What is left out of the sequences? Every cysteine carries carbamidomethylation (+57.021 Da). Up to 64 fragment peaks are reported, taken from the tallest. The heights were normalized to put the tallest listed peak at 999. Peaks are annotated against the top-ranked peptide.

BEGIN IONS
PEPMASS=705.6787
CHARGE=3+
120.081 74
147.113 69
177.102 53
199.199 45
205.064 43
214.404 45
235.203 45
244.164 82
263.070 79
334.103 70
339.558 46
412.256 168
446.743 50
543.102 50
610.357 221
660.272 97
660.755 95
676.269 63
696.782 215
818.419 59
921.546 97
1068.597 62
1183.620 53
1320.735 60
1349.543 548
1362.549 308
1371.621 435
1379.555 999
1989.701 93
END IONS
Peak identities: y1 (147.11), y2 (244.16), y4 (412.26), y6 (610.36), y9 (921.55), y10 (1068.60), y11 (1183.62), b2 (263.07), b3 (334.10), immonium F (120.08)
Possible identities:
- M(+15.99)DAFNSIHDFPTLPTPAPK: 0.99
Calculated mass: 2114.0143 Da
Explained intensity: 23%
Bond coverage: 9 of 18
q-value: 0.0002
From protein: Peroxisomal ATPase PEX1 (LOC113493089, A0A7E5VEH8)
Protein positions: 158-176
Order taken from the database: M1-D2, F4-H8, P11-L13, P14-T15, P16-A17

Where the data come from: Species listed for the study: Spodoptera frugiperda and Trichoplusia ni. Sample conditions: strain: High Five; material: cells; extract: tryptic peptides, high pH reversed-phase prefractionated; method: MaxQuant Andromeda peak list, HCD FTMS. The proteins had been digested by trypsin. Processing: isotope clusters collapsed and converted to charge 1; other peaks left as measured.